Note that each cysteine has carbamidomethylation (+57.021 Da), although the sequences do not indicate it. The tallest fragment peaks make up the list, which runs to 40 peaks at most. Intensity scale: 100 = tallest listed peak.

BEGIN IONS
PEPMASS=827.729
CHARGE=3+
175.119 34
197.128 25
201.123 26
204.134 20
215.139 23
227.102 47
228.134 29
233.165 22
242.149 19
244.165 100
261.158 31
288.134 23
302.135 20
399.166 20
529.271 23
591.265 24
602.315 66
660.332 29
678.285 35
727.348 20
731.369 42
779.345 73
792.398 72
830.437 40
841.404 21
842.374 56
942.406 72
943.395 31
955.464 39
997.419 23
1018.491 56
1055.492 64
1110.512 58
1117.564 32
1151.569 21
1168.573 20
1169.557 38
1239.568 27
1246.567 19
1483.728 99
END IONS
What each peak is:
175.119	y1+ +R
591.265	y5+
779.345	y7+ +TS
942.406	y8+ +Y
1055.492	y9+ +L
1168.573	y10+ +L
228.134	b2+ +LN
841.404	b8+
242.149	internal GAL
Ranked matches:
1. LNEENGALLQCALLYTSCAGQR | high, 90%
Formula: C103H169N31O36S2; Theoretical neutral mass: 2480.1788 Da; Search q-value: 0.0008; Species: Mus musculus; Measured neutral mass: 2480.165 Da; Order not shown by the fragments: L1-N2, E3-L8, L9-A12, T16-S17, C18-Q21

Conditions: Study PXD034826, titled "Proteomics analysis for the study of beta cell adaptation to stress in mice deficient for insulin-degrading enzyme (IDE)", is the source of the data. The sample comes from Mus musculus. Conditions of this sample: strain: NOD; material: pancreatic islets. The proteins were cleaved with trypsin. Run on timsTOF. The peak lists were processed by MaxQuant, which moves fragments of known charge to their 1+ m/z.